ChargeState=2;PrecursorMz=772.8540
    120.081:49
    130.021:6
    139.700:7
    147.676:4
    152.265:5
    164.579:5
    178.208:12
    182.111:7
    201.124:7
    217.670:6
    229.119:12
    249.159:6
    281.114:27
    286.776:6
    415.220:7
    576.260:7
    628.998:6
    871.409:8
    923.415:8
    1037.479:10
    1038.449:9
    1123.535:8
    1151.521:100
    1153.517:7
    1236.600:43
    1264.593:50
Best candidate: IDEFFRDNNLFD (prob. 90%)
Error: -0.6 ppm
Intensity explained: 74%
Protein: Glycolipid transfer protein (LOC113504651, A0A7E5WQ50)
Organism: Trichoplusia ni
Peak labels: imm(F) at 120.081, a_2+ at 201.124, b_2+ at 229.119, y_2+ at 281.114, b_9++ at 576.260, b_7+ at 923.415, b_8+ at 1037.479, b_9+ at 1151.521, a_10+ at 1236.600, b_10+ at 1264.593

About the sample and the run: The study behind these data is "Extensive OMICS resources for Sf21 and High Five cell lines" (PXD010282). Organisms in this study: Spodoptera frugiperda and Trichoplusia ni. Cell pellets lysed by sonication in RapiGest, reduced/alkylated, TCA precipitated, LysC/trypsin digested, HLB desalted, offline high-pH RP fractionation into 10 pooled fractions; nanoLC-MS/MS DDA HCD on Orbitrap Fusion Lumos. The sample: strain: High Five; material: cells; extract: tryptic peptides, high pH reversed-phase prefractionated; method: MaxQuant Andromeda peak list, HCD FTMS. The proteins had been digested by trypsin. These are deconvoluted peaks, so an ion of higher charge, the precursor included, can appear at its 1+ m/z.